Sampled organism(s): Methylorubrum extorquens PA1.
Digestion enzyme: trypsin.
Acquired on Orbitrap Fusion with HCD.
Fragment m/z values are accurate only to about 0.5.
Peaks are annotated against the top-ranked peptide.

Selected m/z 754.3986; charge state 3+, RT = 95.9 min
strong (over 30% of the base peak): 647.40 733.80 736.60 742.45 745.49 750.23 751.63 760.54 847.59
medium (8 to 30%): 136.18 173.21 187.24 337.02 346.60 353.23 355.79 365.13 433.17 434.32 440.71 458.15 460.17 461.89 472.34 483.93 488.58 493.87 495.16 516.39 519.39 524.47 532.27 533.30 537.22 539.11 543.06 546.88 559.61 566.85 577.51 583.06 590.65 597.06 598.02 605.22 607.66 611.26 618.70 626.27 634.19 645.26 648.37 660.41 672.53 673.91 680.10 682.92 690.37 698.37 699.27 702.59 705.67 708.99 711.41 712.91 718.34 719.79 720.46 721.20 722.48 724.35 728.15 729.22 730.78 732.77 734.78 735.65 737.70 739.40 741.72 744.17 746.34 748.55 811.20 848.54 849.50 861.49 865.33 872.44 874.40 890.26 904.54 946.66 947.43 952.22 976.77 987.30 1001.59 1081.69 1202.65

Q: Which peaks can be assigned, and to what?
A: {"433.17": "y4", "532.27": "y5", "647.40": "y6", "760.54": "y7", "847.59": "y8", "946.66": "y9", "365.13": "b4", "577.51": "b6", "690.37": "b7", "1202.65": "b12", "751.63": "b15^2", "742.45": "b15-18^2 or y7-18", "136.18": "immonium Y", "648.37": "y6+i", "848.54": "y8+i"}

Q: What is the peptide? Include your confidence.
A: SGGYLVINPTEALVSIDVNSGR [very strong]